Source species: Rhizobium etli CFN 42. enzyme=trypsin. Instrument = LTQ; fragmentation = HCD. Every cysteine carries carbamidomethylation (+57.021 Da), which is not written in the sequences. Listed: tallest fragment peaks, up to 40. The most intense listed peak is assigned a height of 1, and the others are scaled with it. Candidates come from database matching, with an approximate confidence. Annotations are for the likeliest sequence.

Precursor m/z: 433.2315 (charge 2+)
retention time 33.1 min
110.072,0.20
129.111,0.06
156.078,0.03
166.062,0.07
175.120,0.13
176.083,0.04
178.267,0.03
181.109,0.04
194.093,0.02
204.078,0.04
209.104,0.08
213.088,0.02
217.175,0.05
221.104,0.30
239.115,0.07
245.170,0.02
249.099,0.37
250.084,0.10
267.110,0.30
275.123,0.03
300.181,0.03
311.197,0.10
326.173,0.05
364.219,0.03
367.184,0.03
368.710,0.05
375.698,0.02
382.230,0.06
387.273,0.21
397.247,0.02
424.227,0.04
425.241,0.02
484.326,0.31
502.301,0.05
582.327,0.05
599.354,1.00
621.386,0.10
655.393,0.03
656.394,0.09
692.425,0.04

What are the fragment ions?
175.120 is y_1; 387.273 is y_3; 502.301 is y_4; 599.354 is y_5; 300.181 is y_5²⁺; 368.710 is y_6²⁺; 267.110 is b_2; 582.327 is y_5-NH3; 249.099 is b_2-H2O; 239.115 is a_2; 424.227 is parent-H2O²⁺; 213.088 is PD internal; 326.173 is PDL internal; 425.241 is PDLV internal; 110.072 is H immonium

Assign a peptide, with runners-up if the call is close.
{"EHPDLVR": "confident"}

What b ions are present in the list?
b2.

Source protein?
ABC transporter involved in Fe-S cluster assembly, permease protein (sufB, Q2K803), residues 168 to 174.

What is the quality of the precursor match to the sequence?
Theoretical m/z 433.2300; mass error +3.6 ppm.

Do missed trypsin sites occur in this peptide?
Zero missed sites.